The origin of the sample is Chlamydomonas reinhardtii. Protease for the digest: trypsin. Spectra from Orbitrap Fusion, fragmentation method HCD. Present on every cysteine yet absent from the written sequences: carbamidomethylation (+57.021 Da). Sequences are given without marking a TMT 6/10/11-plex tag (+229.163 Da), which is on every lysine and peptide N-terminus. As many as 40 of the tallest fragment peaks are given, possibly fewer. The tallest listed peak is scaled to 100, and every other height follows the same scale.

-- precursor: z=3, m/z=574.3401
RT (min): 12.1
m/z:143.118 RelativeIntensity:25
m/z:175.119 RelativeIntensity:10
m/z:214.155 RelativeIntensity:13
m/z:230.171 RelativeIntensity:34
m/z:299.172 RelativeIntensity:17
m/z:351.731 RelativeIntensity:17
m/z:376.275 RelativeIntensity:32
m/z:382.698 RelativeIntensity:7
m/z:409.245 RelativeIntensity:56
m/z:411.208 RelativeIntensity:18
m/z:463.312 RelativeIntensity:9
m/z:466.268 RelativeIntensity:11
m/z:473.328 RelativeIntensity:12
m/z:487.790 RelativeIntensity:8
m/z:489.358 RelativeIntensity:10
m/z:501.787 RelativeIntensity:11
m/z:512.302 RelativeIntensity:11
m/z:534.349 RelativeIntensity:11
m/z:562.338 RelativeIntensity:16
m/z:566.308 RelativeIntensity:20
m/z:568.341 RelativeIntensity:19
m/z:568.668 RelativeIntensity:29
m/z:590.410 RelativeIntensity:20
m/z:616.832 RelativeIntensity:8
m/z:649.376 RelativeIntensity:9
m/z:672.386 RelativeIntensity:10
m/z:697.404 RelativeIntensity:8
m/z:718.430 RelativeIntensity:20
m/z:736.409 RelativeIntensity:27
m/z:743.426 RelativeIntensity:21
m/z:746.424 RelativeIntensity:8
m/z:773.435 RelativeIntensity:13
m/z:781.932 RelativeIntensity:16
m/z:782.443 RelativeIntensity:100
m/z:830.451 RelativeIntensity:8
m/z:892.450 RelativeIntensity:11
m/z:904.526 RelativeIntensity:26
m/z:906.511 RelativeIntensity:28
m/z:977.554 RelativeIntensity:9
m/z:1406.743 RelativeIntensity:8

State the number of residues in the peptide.
9 residues long.

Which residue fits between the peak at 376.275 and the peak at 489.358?
Gap: 113.083 | Match: leucine or isoleucine (L/I) | Residue mass: 113.084

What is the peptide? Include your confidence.
KDDNAETLK
Probability correct: 0.99

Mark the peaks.
b3^2 409.245 | tag ion 230.171 | y1 376.275 | parent-NH3^3 568.668 | y6 904.526 | y3 590.410 | b6^2 566.308 | parent-H2O^3 568.341 | b2^2 351.731 | b4^2 466.268 | b5^2 501.787 | y2 489.358 | b7^2 616.832

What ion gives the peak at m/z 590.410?
The annotation at m/z 590.410 is y3, which stands for the last 3 residues (TLK), charge 1+.